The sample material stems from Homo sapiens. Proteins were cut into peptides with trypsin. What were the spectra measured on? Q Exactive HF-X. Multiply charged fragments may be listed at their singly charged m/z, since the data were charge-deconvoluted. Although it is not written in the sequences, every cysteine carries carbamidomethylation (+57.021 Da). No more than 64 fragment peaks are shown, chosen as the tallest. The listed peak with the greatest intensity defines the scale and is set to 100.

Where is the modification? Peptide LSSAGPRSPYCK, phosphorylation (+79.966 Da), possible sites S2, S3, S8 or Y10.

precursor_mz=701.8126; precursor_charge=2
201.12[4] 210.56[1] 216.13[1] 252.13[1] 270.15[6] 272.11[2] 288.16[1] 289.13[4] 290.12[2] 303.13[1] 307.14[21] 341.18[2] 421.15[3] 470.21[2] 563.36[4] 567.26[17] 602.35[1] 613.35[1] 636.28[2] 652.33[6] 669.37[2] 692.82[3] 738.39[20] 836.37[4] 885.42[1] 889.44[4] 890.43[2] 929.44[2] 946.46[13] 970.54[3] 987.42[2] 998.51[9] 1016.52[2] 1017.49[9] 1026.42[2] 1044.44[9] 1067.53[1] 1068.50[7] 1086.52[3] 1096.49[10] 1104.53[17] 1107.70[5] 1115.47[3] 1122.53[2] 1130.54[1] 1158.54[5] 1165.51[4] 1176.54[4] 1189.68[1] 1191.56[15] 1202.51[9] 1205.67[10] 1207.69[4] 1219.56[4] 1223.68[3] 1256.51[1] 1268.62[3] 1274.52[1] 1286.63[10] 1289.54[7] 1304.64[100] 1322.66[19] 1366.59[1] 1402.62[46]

Fits S8, not Y10: y3 at 470.21, y4 at 567.26 and b8 at 836.37. Agreement with y7 at 987.42, y8 at 1044.44 and y9 at 1115.47 is found for S8 but not for S3. Agreement with b2 at 201.12, y8 at 1044.44 and y10 at 1202.51 is found for S8 but not for S2. The modification resides on S8; written in full, LSSAGPRS(ph)PYCK.

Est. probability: 0.99
Fragment assignments:
- 201.12: b2
- 270.15: b3-H2O
- 288.16: b3
- 289.13: y2-H2O
- 290.12: y2-NH3
- 303.13: int SSAG
- 307.14: y2
- 341.18: b4-H2O
- 421.15: int PYC
- 470.21: y3
- 567.26: y4
- 636.28: y5-H3PO4
- 669.37: b7
- 692.82: precursor-H2O^2
- 738.39: b8-H3PO4
- 836.37: b8
- 889.44: y7-H3PO4
- 946.46: y8-H3PO4
- 987.42: y7
- 998.51: b10-H3PO4
- 1017.49: y9-H3PO4
- 1026.42: y8-H2O
- 1044.44: y8
- 1068.50: a10
- 1096.49: b10
- 1104.53: y10-H3PO4
- 1115.47: y9
- 1158.54: b11-H3PO4
- 1191.56: y11-H3PO4
- 1202.51: y10
- 1256.51: b11
- 1289.54: y11
- 1402.62: precursor